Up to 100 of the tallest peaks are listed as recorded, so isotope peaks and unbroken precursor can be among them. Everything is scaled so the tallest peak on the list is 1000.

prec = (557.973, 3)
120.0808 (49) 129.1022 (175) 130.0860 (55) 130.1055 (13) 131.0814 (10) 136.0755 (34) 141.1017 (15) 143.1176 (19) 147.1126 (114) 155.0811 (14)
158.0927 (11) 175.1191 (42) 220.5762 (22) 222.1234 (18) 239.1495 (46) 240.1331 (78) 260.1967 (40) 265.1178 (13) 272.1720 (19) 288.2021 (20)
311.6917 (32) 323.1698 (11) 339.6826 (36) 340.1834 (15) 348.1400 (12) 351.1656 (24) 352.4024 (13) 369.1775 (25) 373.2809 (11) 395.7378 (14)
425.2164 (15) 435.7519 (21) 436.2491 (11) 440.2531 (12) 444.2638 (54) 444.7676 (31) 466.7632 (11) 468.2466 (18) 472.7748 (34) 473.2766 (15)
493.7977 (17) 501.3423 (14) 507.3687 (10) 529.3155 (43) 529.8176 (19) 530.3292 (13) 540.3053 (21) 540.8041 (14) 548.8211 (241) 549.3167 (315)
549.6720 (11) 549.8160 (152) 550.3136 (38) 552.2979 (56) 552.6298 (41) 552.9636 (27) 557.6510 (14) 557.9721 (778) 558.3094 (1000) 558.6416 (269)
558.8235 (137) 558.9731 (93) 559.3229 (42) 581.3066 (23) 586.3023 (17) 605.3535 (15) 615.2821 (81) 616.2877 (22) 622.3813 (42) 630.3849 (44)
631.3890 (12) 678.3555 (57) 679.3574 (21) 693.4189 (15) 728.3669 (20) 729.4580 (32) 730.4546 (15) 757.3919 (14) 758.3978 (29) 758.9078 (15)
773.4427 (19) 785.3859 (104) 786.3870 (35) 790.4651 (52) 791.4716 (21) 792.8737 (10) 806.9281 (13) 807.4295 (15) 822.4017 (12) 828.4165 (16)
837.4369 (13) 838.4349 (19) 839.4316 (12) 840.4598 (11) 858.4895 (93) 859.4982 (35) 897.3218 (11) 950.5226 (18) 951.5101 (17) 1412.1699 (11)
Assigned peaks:
mz,ion
175.1191,y1
272.1720,y2
622.3813,y5
311.6917,y5(2+)
693.4189,y6
790.4651,y7
395.7378,y7(2+)
444.2638,y8(2+)
472.7748,y9(2+)
529.3155,y10(2+)
758.3978,y16(2+)
615.2821,b7
728.3669,b8
785.3859,b9
158.0927,y1-NH3
605.3535,y5-NH3
773.4427,y7-NH3
435.7519,y8-NH3(2+)
757.3919,a9
552.2979,parent-NH3(3+)
557.9721,parent(3+)
323.1698,internal-GPPA
444.7676,y8(2+) iso1
473.2766,y9(2+) iso1
529.8176,y10(2+) iso1
552.6298,parent-NH3(3+) iso1
552.9636,parent-NH3(3+) iso2
558.3094,parent(3+) iso1
558.6416,parent(3+) iso2
558.9731,parent(3+) iso3
616.2877,b7 iso1
786.3870,b9 iso1
791.4716,y7 iso1
Leading candidate: RGGGGTELGPPAPPRPR - firm
Elemental formula: C71H118N26O21
Monoisotopic mass: 1670.8965 Da
Cleavages seen: 9 of 16
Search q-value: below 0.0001
Source protein: 7SK snRNA methylphosphate capping enzyme (MEPCE, Q7L2J0)
Species: Homo sapiens
Precursor neutral mass: 1670.897 Da
Order not fixed by the main ion series: G2-E7, P13-R15

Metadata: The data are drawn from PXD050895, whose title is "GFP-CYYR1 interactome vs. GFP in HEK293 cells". Organism of origin: Homo sapiens. Experimental condition: strain: HEK293; material: cell lysate; extract: GFP-Trap affinity pull-down. Proteolysis: trypsin. Mass spectrometer: Q Exactive HF-X. Fragmentation method: HCD.